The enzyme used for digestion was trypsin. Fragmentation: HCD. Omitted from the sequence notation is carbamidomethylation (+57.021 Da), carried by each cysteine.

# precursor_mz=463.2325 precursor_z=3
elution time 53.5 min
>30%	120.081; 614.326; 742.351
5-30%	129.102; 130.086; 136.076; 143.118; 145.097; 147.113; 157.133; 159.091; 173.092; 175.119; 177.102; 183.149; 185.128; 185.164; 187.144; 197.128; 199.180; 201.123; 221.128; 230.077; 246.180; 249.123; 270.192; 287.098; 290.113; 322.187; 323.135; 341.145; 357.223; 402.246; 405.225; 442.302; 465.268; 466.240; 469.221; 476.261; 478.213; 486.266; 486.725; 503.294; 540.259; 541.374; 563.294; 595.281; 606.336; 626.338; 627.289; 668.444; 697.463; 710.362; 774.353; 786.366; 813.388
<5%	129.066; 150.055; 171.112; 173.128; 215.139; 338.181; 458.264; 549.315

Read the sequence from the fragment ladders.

Converting the precursor at m/z 463.2325 (3+) to neutral mass gives 1386.676 Da.

y ladder from the C-terminus, baseline water + proton = 19.018:
y1 175.119: +156.101 = R
y2 322.187: +147.068 = F
y3 469.221: +147.034 = M(+15.99)
y4 540.259: +71.038 = A
y5 627.289: +87.030 = S
y6 774.353: +147.064 = F
From the final y ion to the whole peptide (MH+): 613.33 = an unread stretch

b series, read from the N-terminus, beginning at a proton (1.007):
b2 270.192: +269.185 = a gap (could be L/I + R, in either order)
b3 357.223: +87.031 = S
b4 486.266: +129.043 = E
b5 614.326: +128.060 = Q

So far the sequence reads <gap 269.185>SEQFSAM(+15.99)FR, with masses in place of the unread parts.

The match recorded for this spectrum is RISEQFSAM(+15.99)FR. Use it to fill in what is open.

- RI: calculated 269.185, observed 269.185
Its calculated mass is 1386.671 Da, and the precursor gives 1386.676.

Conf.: very strong, 99%
Peak assignments: y1 at 175.119, y2 at 322.187, y3 at 469.221, y4 at 540.259, y5 at 627.289, y6 at 774.353, b2 at 270.192, b3 at 357.223, b4 at 486.266, b5 at 614.326, y3-CH4SO at 405.225, y4-CH4SO at 476.261, y5-CH4SO at 563.294, y6-CH4SO at 710.362, imm F at 120.081